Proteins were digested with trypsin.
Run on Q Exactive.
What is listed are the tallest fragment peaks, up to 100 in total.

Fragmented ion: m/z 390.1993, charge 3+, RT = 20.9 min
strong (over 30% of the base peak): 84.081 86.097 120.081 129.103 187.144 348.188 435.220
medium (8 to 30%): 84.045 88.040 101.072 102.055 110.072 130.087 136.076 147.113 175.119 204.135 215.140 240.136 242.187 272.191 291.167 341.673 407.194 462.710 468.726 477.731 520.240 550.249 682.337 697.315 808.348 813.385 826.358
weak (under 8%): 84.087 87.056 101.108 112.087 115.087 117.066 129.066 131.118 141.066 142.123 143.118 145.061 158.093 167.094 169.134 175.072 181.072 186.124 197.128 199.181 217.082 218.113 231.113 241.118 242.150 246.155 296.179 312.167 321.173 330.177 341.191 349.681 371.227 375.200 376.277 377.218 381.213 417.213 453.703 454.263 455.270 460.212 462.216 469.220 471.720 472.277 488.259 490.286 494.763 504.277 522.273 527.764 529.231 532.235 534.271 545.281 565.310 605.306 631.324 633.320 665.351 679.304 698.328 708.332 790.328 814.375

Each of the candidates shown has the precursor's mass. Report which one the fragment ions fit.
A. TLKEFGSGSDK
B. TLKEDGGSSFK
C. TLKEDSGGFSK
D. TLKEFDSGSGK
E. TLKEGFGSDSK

D, which is TLKEFDSGSGK.

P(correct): 99%
Fragment matches:
147.11 y1 +K
204.14 y2 +G
291.17 y3 +S
348.19 y4 +G
435.22 y5 +S
218.11 y5²⁺
550.25 y6 +D
697.32 y7 +F
826.36 y8 +E
477.73 y9²⁺ +K
534.27 y10²⁺ +L
215.14 b2 +TL
472.28 b4 +KE
129.10 y1-H2O
130.09 y1-NH3
186.12 y2-H2O
330.18 y4-H2O
417.21 y5-H2O
532.24 y6-H2O
679.30 y7-H2O
808.35 y8-H2O
468.73 y9-H2O²⁺
469.22 y9-NH3²⁺
197.13 b2-H2O
454.26 b4-H2O
187.14 a2
117.07 SG-CO internal
145.06 SG internal
242.19 LK internal
371.23 LKE internal
520.24 KEFD internal
84.05 imm(E-H2O)
84.08 imm(K-NH3)
86.10 imm(L/I)
88.04 imm(D)
101.11 imm(K)
102.06 imm(E)
120.08 imm(F)